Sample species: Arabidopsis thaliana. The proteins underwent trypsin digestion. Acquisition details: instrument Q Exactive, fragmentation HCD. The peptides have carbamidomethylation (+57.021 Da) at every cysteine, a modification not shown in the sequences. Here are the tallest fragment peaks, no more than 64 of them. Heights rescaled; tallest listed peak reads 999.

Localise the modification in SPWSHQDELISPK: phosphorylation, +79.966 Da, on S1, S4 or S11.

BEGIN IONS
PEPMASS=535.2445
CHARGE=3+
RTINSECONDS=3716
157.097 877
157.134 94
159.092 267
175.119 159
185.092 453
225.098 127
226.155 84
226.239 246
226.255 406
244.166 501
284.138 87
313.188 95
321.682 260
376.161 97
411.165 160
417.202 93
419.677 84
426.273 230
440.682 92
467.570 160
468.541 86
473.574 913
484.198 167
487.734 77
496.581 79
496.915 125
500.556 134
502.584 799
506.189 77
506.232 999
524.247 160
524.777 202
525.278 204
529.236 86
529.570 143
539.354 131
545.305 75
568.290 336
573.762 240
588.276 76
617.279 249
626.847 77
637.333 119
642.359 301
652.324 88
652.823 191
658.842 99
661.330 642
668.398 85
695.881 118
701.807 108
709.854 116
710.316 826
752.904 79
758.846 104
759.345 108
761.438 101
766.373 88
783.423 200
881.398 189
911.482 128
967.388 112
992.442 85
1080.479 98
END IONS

Position of the modification: S11. Written out: SPWSHQDELIS(ph)PK. S11 fits b(8)(2+) at 484.198, y(9)(2+) at 573.762 and y(7) at 881.398; the alternative, S4, fails to. Checked against b(2) at 185.092, y(10)(2+) at 617.279 and y(11)(2+) at 710.316: S11 fits, no fit for S1.

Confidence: 99%
Assigned peaks:
506.23: y(4)-18
157.10: a(2)
710.32: y(11)(2+)
502.58: precursor-98(3+)
661.33: y(11)-98(2+)
244.17: y(2)
185.09: b(2)
568.29: y(10)-98(2+)
159.09: immonium W
617.28: y(10)(2+)
573.76: y(9)(2+)
426.27: y(4)-98
525.28: y(9)-98(2+) M+1
524.78: y(9)-98(2+)
783.42: y(7)-98
881.40: y(7)
484.20: b(8)(2+)
524.25: y(4)
411.17: y(3)
529.57: precursor-17(3+)
539.35: y(5)-98
911.48: y(8)-98
225.10: SH internal
637.33: y(5)
709.85: y(12)-98(2+)
967.39: b(8)
759.35: y(12)(2+) M+1
701.81: y(11)-17(2+)
758.85: y(12)(2+)
1080.48: b(9)
313.19: y(3)-98
766.37: y(6)
284.14: PW internal
529.24: precursor-18(3+)
992.44: y(8)-17
668.40: y(6)-98
226.16: y(2)-18
419.68: b(7)(2+)
588.28: b(10)-18(2+)